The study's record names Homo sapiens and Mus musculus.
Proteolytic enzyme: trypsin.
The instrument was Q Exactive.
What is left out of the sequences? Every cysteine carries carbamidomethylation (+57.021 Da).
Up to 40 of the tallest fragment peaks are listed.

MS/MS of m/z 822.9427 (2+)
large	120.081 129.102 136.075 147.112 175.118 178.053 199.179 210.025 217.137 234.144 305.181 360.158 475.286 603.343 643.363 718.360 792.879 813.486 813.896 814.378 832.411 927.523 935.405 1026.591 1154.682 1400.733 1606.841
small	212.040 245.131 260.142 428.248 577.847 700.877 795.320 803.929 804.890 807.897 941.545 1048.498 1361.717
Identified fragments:
129.102 y1-H2O
360.158 b3
1026.591 y10
813.486 y8
927.523 y9
217.137 a2
718.360 b6
305.181 y3
234.144 y2
147.112 y1
1154.682 y11
832.411 b7
643.363 y12++
475.286 y5
603.343 y6
700.877 y13++
245.131 b2
577.847 y11++
260.142 internal MK
Call: MLDMKVNPIQGLASK (0.99)
PTMs: none
Error: -1.8 ppm
Matched intensity: 58%
Cleavages seen: 11 of 14
Protein: Cytochrome c oxidase subunit 4 isoform 1, mitochondrial (COX4I1, P13073)
Residues: 145-159
Neutral mass: 1643.871 Da